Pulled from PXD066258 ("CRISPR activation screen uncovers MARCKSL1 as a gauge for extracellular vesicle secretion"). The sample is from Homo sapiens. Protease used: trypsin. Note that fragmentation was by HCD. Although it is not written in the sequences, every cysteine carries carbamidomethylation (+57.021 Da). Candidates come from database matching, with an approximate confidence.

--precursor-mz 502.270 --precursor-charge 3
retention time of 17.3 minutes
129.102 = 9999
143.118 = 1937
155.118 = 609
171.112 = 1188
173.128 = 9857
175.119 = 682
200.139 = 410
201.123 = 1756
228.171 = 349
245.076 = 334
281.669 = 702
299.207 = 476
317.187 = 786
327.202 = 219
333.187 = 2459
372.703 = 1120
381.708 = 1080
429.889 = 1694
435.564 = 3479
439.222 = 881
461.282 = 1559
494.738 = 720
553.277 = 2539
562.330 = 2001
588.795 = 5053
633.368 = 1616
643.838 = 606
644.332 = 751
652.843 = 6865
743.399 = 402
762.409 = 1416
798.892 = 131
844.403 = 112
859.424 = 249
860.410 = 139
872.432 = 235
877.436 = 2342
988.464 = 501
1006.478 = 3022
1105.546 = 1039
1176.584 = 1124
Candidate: TVKAVEDEATKGTR
How sure: 0.99
Runners-up: n/a
Modified residues: none
Chemical formula: C62H109N19O24
Intensity explained: 82%
Cleavages seen: 11 of 13
Measured neutral mass: 1503.788 Da
Residues whose order the peaks leave open: T1-V2, G12-T13
Identified fragments: [(143.118, "int AV-CO"), (171.112, "int AV"), (173.128, "a2"), (175.119, "y1"), (200.139, "int KA"), (201.123, "b2"), (228.171, "int VK"), (245.076, "int ED"), (281.669, "y5 2+"), (299.207, "int VKA"), (317.187, "y6 2+"), (333.187, "y3"), (372.703, "y7-H2O 2+"), (381.708, "y7 2+"), (435.564, "y12 3+"), (439.222, "y8 2+"), (461.282, "y4"), (494.738, "y9-H2O 2+"), (553.277, "y10 2+"), (562.330, "y5"), (588.795, "y11 2+"), (633.368, "y6"), (643.838, "y12-H2O 2+"), (644.332, "y12-NH3 2+"), (652.843, "y12 2+"), (743.399, "b7"), (762.409, "y7"), (859.424, "y8-H2O"), (860.410, "y8-NH3"), (872.432, "b8"), (877.436, "y8"), (988.464, "y9-H2O"), (1006.478, "y9"), (1105.546, "y10"), (1176.584, "y11")]